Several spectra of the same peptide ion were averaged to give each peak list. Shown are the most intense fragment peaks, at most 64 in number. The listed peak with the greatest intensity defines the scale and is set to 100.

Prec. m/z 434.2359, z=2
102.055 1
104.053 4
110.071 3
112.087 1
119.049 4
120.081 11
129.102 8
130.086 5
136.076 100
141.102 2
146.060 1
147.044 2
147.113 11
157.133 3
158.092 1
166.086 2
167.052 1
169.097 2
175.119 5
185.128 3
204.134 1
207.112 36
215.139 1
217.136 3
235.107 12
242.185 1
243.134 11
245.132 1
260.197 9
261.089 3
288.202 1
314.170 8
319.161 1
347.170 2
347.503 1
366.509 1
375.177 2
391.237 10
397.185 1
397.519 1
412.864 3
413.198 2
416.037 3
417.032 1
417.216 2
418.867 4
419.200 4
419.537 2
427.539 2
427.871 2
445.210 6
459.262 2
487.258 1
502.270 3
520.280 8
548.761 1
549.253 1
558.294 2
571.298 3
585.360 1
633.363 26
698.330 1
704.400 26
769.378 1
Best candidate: YALEMIK, 99%
Modifications: none | Formula: C40H66N8O11S | Calculated mass: 866.4572 Da | Matched intensity: 78% | Backbone bonds with an ion: 6 of 6
Labelled peaks: immonium E 102.06; immonium M 104.05; y(1)-H2O 129.10; y(1)-NH3 130.09; immonium Y 136.08; y(1) 147.11; int(AL-CO) 157.13; int(AL) 185.13; a(2) 207.11; int(LE-CO) 215.14; int(MI-CO) 217.14; b(2) 235.11; y(2)-H2O 242.19; int(LE) 243.13; int(MI) 245.13; y(2) 260.20; int(EM) 261.09; int(ALE) 314.17; y(3) 391.24; int(ALEM) 445.21; int(LEMI) 487.26; y(4)-H2O 502.27; y(4) 520.28; y(5) 633.36; y(6) 704.40

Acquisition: The sample was obtained from Escherichia coli. Acquired with HCD fragmentation.